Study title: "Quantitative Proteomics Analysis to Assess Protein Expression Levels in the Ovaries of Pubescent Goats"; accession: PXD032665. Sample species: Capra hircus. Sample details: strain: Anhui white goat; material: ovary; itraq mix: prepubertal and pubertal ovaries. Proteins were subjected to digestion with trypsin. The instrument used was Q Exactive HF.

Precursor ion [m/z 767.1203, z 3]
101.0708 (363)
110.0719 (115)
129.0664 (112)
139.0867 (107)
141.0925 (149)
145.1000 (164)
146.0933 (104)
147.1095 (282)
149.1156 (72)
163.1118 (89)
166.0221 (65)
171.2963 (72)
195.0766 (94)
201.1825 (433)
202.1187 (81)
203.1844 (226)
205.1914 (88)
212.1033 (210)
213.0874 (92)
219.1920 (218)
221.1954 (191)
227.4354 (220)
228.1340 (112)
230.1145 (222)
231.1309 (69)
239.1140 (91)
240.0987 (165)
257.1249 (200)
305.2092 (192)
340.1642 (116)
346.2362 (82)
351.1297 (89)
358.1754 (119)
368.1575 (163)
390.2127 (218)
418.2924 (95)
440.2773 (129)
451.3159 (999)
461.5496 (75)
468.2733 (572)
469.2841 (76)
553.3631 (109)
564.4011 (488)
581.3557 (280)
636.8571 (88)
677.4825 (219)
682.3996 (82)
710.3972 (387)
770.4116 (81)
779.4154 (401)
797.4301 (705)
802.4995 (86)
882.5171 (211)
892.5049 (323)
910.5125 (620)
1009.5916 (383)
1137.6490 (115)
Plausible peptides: {"[iTRAQ8plex]-YLESLVQTQQQLIK[iTRAQ8plex]": 0.99}
Modifications: an iTRAQ 8-plex tag on the N-terminus and an iTRAQ 8-plex tag on K14; Chemical formula: C90[13C]14H175N25[15N]2O30; Calculated monoisotopic mass: 2298.3409 Da; Precursor error: -0.8 ppm; Intensity explained: 59%; Bonds covered: 9 of 13; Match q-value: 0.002; Source protein: Sorting nexin-2 (SNX2, A0A452DU10); Measured neutral mass: 2298.339 Da
Peak annotations: 101.0708 imm Q | 202.1187 internal QT-CO | 212.1033 internal QT-H2O | 228.1340 internal VQ | 230.1145 internal QT | 257.1249 internal QQ | 305.2092 tag ion | 440.2773 a1 | 451.3159 y1 | 468.2733 b1 | 553.3631 a2 | 564.4011 y2 | 581.3557 b2 | 677.4825 y3 | 682.3996 a3 | 710.3972 b3 | 779.4154 b4-H2O | 797.4301 b4 | 882.5171 a5 | 892.5049 b5-H2O | 910.5125 b5 | 1137.6490 b7